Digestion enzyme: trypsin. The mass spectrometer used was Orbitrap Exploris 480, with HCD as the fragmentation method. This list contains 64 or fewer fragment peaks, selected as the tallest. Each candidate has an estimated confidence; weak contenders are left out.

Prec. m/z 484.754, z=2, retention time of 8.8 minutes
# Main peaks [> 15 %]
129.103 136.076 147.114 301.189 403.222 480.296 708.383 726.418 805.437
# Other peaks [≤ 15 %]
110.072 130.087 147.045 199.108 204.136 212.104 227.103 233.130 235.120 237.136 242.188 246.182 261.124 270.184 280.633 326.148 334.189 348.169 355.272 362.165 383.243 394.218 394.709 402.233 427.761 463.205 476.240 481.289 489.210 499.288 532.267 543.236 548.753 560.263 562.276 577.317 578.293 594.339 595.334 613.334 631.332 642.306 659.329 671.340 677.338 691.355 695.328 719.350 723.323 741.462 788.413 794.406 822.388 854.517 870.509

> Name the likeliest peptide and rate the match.
YPNNPHVK, probability 99%

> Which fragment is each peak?
110.072 is imm. H, 129.103 is y(1)-18, 130.087 is y(1)-17, 136.076 is imm. Y, 147.114 is y(1), 212.104 is internal-PN, 233.130 is a(2), 235.120 is internal-PH, 237.136 is internal-HV, 246.182 is y(2), 261.124 is b(2), 326.148 is internal-PNN, 334.189 is internal-PHV, 362.165 is b(6)^2, 383.243 is y(3), 394.709 is y(7)-17^2, 403.222 is y(7)^2, 463.205 is internal-NNPH, 476.240 is parent-17^2, 480.296 is y(4), 489.210 is b(4), 560.263 is internal-PNNPH, 577.317 is y(5)-17, 594.339 is y(5), 659.329 is internal-PNNPHV, 691.355 is y(6)-17, 695.328 is a(6), 708.383 is y(6), 723.323 is b(6), 788.413 is y(7)-17, 805.437 is y(7), 822.388 is b(7)

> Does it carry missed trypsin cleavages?
It has none.